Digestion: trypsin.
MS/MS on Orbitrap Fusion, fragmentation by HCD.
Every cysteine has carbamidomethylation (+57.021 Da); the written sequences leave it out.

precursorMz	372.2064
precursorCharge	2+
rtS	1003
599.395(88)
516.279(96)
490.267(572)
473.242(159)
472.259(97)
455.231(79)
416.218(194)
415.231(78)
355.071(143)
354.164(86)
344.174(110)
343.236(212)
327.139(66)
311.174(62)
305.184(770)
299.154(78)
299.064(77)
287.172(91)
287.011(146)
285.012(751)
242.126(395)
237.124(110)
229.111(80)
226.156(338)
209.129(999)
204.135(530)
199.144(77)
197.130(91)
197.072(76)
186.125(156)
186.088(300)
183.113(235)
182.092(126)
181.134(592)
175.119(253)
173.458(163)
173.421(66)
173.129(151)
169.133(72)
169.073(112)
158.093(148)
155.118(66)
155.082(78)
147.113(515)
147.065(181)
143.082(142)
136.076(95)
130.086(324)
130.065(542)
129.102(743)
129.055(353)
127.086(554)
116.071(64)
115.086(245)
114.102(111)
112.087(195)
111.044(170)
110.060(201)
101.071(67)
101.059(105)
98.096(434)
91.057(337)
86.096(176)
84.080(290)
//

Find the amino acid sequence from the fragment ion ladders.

Precursor: m/z 372.2064; charge: 2+; neutral mass: 742.398 Da.

Series: y; read from: C-terminus; start: water plus a proton (19.018):
y1 147.113: +128.095 = K
y2 204.135: +57.022 = G
y3 305.184: +101.049 = T
y5 490.267: +185.083 = a gap that fits A + N, or G + Q (order open)
Last y ion to MH+: 253.14 = a gap that fits P + R (order open)

b series | from N-terminus | start H+ (1.007):
b 155.082: +154.075 = a gap that fits G + P (order open)
b 311.174: +156.092 = a gap that fits R, or G + V (order open)

Joining the ladders at b 155.082 and y 490.267: 99.06 = V
Joining the ladders at b 311.174 and y 490.267: 57.03 = G
Joining the ladders at b 311.174 and y 305.184: 128.05 = Q

Putting the steps together: {154.075}VGQTGK. This is not a full sequence.

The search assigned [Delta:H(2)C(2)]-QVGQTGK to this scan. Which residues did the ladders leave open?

154.075: [Delta:H(2)C(2)]-Q, 154.074 by calculation
Whole peptide: calculated 742.397 Da, measured 742.398.

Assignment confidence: 90%
Ion assignments: K-NH3 immonium (84.080) | Q immonium (101.071) | a1 (127.086) | y1-H2O (129.102) | y1-NH3 (130.086) | y1 (147.113) | b1 (155.082) | y2-H2O (186.125) | y2 (204.135) | a2 (226.156) | b2-NH3 (237.124) | y3-H2O (287.172) | y3 (305.184) | b3 (311.174) | y4-H2O (415.231) | y4-NH3 (416.218) | y5-H2O (472.259) | y5-NH3 (473.242) | y5 (490.267)